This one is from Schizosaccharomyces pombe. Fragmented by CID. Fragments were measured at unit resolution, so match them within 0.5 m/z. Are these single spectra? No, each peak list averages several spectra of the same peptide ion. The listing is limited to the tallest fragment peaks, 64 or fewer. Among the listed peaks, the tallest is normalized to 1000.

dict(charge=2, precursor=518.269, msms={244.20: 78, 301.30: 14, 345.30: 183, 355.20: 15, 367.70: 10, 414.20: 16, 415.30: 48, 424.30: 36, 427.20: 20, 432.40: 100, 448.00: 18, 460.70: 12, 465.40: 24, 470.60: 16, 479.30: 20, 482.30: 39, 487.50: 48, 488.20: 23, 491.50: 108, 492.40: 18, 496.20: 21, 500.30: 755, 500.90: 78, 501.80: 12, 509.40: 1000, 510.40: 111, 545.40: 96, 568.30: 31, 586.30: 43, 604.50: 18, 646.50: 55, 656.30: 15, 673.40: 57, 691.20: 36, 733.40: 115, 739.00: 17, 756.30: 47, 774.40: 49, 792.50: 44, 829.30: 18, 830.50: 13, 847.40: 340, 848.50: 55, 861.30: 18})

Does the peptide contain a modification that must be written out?
No modifications to list.

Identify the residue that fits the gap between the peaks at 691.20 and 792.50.
Delta = 101.30; match: threonine (T) (residue mass 101.05).

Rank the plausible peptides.
STNSTLSTPK
Certainty: 99%

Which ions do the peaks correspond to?
509.40  precursor-H2O 2+
847.40  y(8)
345.30  y(3)
733.40  y(7)
491.50  b(5)
432.40  y(4)
545.40  y(5)
244.20  y(2)
673.40  b(7)-H2O
646.50  y(6)
848.50  y(8) 13C
774.40  b(8)-H2O
792.50  b(8)
586.30  b(6)-H2O
424.30  y(8) 2+
691.20  b(7)
492.40  b(5) 13C

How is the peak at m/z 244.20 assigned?
m/z: 244.20 | Ion: y(2) | Description: the last 2 residues (PK), charge 1+